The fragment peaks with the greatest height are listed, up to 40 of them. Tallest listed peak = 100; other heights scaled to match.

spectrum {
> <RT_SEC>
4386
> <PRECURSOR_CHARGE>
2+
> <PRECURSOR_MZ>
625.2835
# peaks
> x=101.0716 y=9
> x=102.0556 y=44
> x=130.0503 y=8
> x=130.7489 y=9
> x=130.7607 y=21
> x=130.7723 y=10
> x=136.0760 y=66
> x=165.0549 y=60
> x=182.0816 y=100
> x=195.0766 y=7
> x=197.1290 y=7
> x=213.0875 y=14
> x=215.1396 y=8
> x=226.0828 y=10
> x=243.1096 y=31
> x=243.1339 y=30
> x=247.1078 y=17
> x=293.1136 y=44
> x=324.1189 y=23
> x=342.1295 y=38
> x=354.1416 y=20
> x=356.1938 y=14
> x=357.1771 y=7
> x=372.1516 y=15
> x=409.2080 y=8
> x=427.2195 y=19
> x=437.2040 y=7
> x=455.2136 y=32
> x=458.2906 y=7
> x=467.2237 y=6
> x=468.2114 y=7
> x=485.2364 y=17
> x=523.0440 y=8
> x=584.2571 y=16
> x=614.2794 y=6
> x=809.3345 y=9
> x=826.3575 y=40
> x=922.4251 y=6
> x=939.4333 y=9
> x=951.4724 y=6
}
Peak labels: [(101.0716, "imm(Q)"), (102.0556, "imm(E)"), (136.0760, "imm(Y)"), (182.0816, "y1"), (195.0766, "b2-H2O"), (213.0875, "b2"), (215.1396, "int. EL-CO"), (243.1096, "int. NQ"), (243.1339, "int. EL"), (293.1136, "y2-H2O"), (324.1189, "b3-H2O"), (342.1295, "b3"), (354.1416, "int. ENQ-H2O"), (356.1938, "int. NQL"), (357.1771, "int. LEN"), (372.1516, "int. ENQ"), (427.2195, "a4"), (437.2040, "b4-H2O"), (455.2136, "b4"), (485.2364, "int. LENQ"), (584.2571, "b5"), (809.3345, "b7-NH3"), (826.3575, "b7"), (922.4251, "b8-NH3"), (939.4333, "b8")]
Candidate peptides:
* (-17.03)-QTELENQLEY [0.99]
Formula: C54H80N12O22 | Mass error: +1.1 ppm | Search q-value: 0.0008

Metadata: Sample from Homo sapiens. Experimental condition: material: leukemic blasts; clinical group: acute myeloid leukemia; extract: MHC class I peptides. Digestion enzyme: none used. Note that the instrument was Q Exactive HF.